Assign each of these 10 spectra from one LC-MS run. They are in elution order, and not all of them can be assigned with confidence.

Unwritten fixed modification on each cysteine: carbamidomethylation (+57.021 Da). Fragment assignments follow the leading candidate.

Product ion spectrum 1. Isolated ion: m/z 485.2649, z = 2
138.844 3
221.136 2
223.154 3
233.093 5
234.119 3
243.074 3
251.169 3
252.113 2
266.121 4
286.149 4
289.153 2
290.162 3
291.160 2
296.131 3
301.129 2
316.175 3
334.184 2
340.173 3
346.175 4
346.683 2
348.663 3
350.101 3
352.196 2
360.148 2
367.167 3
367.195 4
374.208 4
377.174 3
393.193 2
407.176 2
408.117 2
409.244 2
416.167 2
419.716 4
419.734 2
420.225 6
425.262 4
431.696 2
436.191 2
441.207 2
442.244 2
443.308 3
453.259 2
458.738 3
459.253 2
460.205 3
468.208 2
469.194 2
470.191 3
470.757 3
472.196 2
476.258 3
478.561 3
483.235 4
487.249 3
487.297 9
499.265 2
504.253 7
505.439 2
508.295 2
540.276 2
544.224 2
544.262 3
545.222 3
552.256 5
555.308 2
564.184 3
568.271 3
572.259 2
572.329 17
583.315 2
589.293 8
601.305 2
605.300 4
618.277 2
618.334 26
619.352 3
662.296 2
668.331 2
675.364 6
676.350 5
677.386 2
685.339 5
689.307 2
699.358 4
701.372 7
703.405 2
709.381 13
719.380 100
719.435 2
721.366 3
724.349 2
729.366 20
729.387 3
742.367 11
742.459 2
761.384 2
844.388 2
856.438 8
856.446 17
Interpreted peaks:
mz,ion
374.208,y3
487.297,y4
618.334,y5
719.380,y6
856.446,y7
352.196,b3
483.235,b4
334.184,b6(2+)
286.149,y2-17
601.305,y5-17
701.372,y6-18
419.716,y7-18(2+)
223.154,a2
476.258,precursor-18(2+)
346.175,int(TML)
Shortlist:
#1 LHTMLAQR, 0.95
Mass error: -7.5 ppm; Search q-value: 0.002; Observed mass: 968.515 Da

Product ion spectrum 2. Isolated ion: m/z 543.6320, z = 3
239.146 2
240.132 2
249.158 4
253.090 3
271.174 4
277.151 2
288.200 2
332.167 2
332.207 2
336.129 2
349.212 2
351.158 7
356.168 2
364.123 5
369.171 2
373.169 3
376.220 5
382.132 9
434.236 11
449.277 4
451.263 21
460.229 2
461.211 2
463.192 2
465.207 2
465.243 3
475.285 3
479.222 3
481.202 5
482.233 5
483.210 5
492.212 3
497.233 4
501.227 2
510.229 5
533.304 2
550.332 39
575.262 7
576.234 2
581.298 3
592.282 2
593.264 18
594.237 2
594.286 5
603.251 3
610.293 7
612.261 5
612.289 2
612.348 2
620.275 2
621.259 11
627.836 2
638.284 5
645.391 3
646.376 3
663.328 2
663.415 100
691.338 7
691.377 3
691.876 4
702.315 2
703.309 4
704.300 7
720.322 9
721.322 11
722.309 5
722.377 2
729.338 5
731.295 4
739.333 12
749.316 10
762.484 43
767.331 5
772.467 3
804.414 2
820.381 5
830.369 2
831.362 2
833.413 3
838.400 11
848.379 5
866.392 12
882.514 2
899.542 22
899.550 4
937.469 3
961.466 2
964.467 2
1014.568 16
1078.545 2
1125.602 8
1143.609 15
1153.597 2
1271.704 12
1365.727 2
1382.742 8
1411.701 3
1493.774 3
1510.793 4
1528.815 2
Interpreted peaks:
mz,ion
288.200,y2
451.263,y3
550.332,y4
663.415,y5
762.484,y6
899.550,y7
1014.568,y8
1143.609,y9
1271.704,y10
1528.815,y12
729.338,b6
866.392,b7
1078.545,b9
271.174,y2-17
434.236,y3-17
533.304,y4-17
882.514,y7-17
1125.602,y9-18
1382.742,y11-17
691.377,y11-18(2+)
691.876,y11-17(2+)
1510.793,y12-18
356.168,b6-18(2+)
848.379,b7-18
838.400,a7
249.158,int(YI-28)
253.090,int(DH)
277.151,int(YI)
364.123,int(EDH-18)
373.169,int(KED)
376.220,int(LVY)
382.132,int(EDH)
465.243,int(DHVL)
481.202,int(EDHV)
501.227,int(QKED)
510.229,int(KEDH)
Shortlist:
#1 VEQKEDHVLVYIR picked at isotope +1, 0.90
Observed mass: 1627.874 Da (M+1 peak)

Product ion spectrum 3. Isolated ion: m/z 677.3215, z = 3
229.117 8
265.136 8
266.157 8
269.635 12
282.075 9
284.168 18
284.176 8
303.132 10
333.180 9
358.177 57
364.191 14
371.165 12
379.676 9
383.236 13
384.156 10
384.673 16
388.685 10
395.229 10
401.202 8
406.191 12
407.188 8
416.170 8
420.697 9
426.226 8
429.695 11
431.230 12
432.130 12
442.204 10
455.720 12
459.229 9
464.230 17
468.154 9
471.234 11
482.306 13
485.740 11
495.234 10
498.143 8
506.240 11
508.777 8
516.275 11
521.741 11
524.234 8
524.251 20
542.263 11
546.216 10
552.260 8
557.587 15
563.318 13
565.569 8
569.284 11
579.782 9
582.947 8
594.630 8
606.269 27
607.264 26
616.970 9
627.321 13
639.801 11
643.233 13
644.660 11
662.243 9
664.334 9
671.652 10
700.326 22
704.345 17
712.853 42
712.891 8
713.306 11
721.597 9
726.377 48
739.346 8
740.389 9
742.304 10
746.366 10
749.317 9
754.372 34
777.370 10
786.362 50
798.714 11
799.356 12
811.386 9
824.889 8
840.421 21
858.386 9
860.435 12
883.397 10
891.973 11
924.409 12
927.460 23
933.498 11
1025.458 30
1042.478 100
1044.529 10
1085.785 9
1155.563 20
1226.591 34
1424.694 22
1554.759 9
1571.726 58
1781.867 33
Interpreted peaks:
mz,ion
284.168,y2
383.236,y3
482.306,y4
726.377,y6
840.421,y7
927.460,y8
464.230,y8(2+)
1042.478,y9
521.741,y9(2+)
1155.563,y10
1226.591,y11
664.334,y12(2+)
1424.694,y13
712.853,y13(2+)
1571.726,y14
786.362,y14(2+)
1781.867,y16
594.630,y16(3+)
459.229,b4
606.269,b5
455.720,y8-17(2+)
1025.458,y9-17
569.284,y10-18(2+)
704.345,y13-17(2+)
754.372,y14-64(2+)
777.370,y14-18(2+)
395.229,b4-64
542.263,b5-64
431.230,a4
671.652,precursor-17(3+)
229.117,int(ID)
358.177,int(PIM[+15.9949])
401.202,int(TAID)
Shortlist:
#1 M[+15.9949]TPIM[+15.9949]PTAIDSNDEVVHK, 0.99
Mass error: -3.4 ppm; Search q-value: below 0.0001; Observed mass: 2028.943 Da

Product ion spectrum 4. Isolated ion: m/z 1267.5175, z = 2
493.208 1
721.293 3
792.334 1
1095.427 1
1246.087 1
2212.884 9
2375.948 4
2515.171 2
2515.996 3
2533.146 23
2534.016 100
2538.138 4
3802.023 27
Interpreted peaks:
mz,ion
493.208,y4
721.293,y7
792.334,y8
1095.427,y11
2212.884,y21
2375.948,y22
2534.016,precursor
Shortlist:
#1 ASYPELTSDMLCAGDMAGGNDACK, 0.90
Mass error: -1.0 ppm; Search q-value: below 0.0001; Observed mass: 2533.020 Da

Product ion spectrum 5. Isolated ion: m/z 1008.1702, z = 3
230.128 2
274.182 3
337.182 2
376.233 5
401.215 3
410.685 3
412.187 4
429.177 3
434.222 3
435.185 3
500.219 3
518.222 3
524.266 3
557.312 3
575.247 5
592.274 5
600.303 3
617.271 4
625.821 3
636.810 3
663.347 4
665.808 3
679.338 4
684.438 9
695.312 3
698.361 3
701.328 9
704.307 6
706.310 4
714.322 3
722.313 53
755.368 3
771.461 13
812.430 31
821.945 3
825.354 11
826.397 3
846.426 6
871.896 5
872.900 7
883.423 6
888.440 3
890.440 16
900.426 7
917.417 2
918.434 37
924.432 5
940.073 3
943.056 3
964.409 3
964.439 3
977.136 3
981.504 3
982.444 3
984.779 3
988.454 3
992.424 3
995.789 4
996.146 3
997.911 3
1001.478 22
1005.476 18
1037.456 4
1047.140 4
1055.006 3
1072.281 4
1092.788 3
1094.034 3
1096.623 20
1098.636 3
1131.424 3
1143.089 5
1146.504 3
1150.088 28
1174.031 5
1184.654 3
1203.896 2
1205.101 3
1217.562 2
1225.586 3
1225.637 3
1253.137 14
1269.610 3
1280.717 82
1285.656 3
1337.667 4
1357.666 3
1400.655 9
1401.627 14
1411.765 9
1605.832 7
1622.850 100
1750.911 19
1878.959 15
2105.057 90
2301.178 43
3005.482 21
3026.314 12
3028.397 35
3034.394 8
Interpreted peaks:
mz,ion
274.182,y2
684.438,y6
771.461,y7
1096.623,y10
1280.717,y12
1411.765,y13
1622.850,y15
1750.911,y17
1878.959,y19
2105.057,y21
2301.178,y23
1253.137,y25(2+)
518.222,b5
575.247,b6
722.313,b7
918.434,b9
1400.655,b15
1605.832,y15-17
429.177,b4-18
500.219,b5-18
704.307,b7-18
755.368,b8-64
900.426,b9-18
890.440,a9
401.215,int(GFPV)
Shortlist:
#1 EVM[+15.9949]AAGFPVPEGAGAPNMPSPDISPLVTVR, 0.90
Mass error: -1.7 ppm; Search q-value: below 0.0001; Observed mass: 3021.489 Da

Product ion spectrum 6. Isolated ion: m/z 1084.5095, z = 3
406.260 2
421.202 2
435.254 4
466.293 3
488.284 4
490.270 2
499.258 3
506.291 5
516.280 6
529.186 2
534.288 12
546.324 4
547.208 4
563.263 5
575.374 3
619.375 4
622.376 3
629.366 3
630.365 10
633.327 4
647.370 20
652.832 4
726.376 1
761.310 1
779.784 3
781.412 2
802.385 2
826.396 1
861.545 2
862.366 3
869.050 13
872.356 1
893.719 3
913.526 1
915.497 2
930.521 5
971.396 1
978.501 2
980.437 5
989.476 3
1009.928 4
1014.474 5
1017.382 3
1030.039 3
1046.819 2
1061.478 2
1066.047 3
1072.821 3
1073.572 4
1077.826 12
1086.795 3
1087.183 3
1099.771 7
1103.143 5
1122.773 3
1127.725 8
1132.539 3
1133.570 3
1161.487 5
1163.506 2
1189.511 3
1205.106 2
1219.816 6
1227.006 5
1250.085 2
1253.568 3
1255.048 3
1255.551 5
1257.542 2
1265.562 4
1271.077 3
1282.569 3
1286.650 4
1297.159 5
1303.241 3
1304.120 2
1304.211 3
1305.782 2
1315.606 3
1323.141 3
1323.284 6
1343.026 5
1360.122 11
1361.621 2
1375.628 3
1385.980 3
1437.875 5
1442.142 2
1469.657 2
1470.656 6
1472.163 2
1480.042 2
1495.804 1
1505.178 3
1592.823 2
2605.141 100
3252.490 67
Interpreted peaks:
mz,ion
563.263,y5
1189.511,y10
1161.487,y20(2+)
2605.141,y23
1469.657,y26(2+)
534.288,b5
647.370,b6
930.521,b9
499.258,y5-64
516.280,b5-18
629.366,b6-18
506.291,a5
619.375,a6
421.202,int(TVGY)
Shortlist:
#1 ITVGYIPSVGM[+15.9949]AYYAEFALVETHCPM[+15.9949]GSR, 0.60
Observed mass: 3250.507 Da

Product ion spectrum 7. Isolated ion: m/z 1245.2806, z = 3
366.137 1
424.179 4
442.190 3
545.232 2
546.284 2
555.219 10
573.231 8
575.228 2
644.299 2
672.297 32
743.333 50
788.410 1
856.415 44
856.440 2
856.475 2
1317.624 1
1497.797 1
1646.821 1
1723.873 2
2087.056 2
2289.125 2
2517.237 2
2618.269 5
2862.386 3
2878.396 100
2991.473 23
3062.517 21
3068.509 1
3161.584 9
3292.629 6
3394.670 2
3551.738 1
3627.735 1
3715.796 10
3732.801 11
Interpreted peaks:
mz,ion
546.284,y5
788.410,y7
1723.873,y16
2087.056,y19
2517.237,y23
2618.269,y24
2878.396,y26
2991.473,y27
3062.517,y28
3161.584,y29
3292.629,y30
1646.821,y30(2+)
3551.738,y33
442.190,b5
573.231,b6
672.297,b7
743.333,b8
856.415,b9
424.179,b5-18
555.219,b6-18
545.232,a6
644.299,a7
Shortlist:
#1 [-17.0265]-QASATMVALPYTTQSNSYIHIGVDTAELELGDNLK, 0.90
Mass error: +0.2 ppm; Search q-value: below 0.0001; Observed mass: 3732.820 Da

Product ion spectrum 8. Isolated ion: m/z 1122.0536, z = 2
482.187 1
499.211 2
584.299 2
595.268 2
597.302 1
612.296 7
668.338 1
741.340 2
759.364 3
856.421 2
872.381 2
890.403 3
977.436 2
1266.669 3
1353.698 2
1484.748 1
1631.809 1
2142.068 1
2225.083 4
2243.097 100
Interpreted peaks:
mz,ion
597.302,y5
668.338,y6
856.421,y8
1266.669,y12
1353.698,y13
1484.748,y14
1631.809,y15
2142.068,y20
499.211,b5
612.296,b6
759.364,b7
890.403,b8
977.436,b9
482.187,b5-17
595.268,b6-17
872.381,b8-18
584.299,a6
2243.097,precursor
Shortlist:
#1 TPDANIFMSPISISTAFAMTK, 0.90
Mass error: -3.9 ppm; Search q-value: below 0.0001; Observed mass: 2242.093 Da

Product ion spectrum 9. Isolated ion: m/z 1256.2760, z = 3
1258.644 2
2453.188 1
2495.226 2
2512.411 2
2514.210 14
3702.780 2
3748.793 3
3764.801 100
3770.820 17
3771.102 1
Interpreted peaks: no assignments
Shortlist:
#1 [-17.0265]-QLAAHADSQGQNIFFSPASVSAALAM[+15.9949]LSVGAQGETHR, 0.60
Observed mass: 3765.806 Da

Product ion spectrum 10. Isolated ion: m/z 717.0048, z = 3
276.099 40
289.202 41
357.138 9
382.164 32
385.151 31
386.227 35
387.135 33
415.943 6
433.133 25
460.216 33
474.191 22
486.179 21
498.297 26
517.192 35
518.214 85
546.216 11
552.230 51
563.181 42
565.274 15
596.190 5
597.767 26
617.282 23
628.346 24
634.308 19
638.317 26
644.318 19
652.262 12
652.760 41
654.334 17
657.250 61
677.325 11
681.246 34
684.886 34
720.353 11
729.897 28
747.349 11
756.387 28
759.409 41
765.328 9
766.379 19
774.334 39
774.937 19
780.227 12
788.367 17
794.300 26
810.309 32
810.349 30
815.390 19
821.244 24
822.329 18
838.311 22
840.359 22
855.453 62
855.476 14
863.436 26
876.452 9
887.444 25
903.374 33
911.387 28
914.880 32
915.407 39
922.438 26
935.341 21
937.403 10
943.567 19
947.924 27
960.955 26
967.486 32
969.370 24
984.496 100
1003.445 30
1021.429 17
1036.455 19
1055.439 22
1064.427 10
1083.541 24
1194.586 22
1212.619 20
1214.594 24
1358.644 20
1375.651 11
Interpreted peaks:
mz,ion
498.297,y4
756.387,y6
855.453,y7
984.496,y8
1212.619,y10
1375.651,y11
960.955,y16(2+)
774.334,b7
937.403,b8
967.486,y8-17
1194.586,y10-18
1358.644,y11-17
Shortlist:
#1 VEGDMEIYEVEVEELHTK, 0.90
Mass error: -0.3 ppm; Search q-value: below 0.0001; Observed mass: 2147.993 Da

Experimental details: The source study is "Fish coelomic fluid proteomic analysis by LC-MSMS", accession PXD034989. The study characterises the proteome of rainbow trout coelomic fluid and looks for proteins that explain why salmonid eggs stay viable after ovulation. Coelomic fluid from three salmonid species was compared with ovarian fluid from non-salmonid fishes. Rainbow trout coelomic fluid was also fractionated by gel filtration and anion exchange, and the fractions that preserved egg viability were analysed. Proteins were cut into peptides with trypsin. Acquisition instrument: timsTOF Pro.